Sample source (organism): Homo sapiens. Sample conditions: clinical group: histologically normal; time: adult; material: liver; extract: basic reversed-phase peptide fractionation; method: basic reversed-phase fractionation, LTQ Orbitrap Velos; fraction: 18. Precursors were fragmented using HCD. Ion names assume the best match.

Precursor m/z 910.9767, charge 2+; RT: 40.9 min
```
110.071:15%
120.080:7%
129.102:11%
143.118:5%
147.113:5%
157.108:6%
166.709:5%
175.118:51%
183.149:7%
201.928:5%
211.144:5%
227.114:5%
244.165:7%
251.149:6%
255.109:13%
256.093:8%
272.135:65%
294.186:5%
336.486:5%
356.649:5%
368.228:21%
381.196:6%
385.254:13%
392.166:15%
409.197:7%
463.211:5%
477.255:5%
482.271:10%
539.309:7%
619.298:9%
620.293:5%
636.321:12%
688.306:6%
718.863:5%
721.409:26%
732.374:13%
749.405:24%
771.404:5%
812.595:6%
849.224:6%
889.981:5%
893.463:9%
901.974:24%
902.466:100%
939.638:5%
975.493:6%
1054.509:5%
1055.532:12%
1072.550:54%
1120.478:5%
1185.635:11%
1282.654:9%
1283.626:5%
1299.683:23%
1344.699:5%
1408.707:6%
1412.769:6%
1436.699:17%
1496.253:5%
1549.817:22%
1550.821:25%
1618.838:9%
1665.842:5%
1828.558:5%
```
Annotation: 902.466 (precursor-NH3++), 272.135 (b2), 1072.550 (y10), 175.118 (y1), 721.409 (a6), 1550.821 (y14 iso1), 901.974 (precursor-H2O++), 749.405 (b6), 1299.683 (y12), 1549.817 (y14), 368.228 (y3-NH3), 1436.699 (b13), 110.071 (H immonium), 392.166 (b3-NH3), 385.254 (y3), 255.109 (b2-NH3), 732.374 (b6-NH3), 1055.532 (y10-NH3), 636.321 (b5), 1185.635 (y11), 482.271 (y4-NH3), 619.298 (b5-NH3), 1282.654 (y12-NH3), 120.080 (F immonium), 409.197 (b3), 183.149 (internal LP-CO), 1408.707 (a13), 381.196 (a3), 975.493 (y9), 157.108 (y1-H2O), 251.149 (internal HI), 1412.769 (y13), 771.404 (y7), 211.144 (internal LP)
Candidate: RDHINLPGFSGQNPLR (very high, 99%)
Monoisotopic mass: 1819.9442 Da | Matched intensity: 79% | From protein: Purine nucleoside phosphorylase (PNP, P00491) | Position in protein: 133-148 | Observed mass: 1819.939 Da | Order taken from the database: R1-D2, G8-F9, S10-N13, P14-L15